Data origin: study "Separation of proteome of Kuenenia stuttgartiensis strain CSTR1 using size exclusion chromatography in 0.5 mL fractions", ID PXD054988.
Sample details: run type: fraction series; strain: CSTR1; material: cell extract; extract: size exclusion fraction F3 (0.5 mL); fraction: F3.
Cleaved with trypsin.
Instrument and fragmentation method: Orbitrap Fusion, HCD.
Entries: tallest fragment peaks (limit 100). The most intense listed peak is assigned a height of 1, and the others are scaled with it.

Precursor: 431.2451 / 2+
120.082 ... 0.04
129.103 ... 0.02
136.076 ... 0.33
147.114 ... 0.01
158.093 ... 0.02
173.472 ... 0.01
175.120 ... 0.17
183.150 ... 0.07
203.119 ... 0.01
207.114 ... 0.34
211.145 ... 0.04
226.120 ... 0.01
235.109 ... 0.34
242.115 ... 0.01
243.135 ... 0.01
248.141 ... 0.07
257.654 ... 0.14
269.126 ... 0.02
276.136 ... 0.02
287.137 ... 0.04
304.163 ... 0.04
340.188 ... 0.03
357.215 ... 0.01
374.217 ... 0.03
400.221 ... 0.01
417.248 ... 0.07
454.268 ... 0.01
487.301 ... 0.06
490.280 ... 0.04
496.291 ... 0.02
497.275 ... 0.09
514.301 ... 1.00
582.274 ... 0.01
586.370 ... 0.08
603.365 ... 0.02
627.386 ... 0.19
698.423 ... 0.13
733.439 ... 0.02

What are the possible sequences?
* YAIPIER (near certain)

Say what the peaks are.
ion	m/z
y4	514.301
b2	235.109
a2	207.114
Y immonium	136.076
y5	627.386
y1	175.120
y4++	257.654
y6	698.423
y4-NH3	497.275
internal-IP-CO	183.150
y3	417.248
y2	304.163
internal-IP	211.145
y2-NH3	287.137
internal-PIE	340.188
y4-H2O	496.291
y1-NH3	158.093
y3-NH3	400.221
internal-IE	243.135

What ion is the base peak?
mz=514.301; ion=y4; description=the last 4 residues (PIER), charge 1+

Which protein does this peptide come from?
Uncharacterized protein (KsCSTR_41600, Q1PXL4, Kuenenia stuttgartiensis), residues 1108 to 1114; number of other genes with the same peptide: 1.

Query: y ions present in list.
y1, y2, y3, y4, y5 and y6.

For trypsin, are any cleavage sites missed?
Zero missed sites.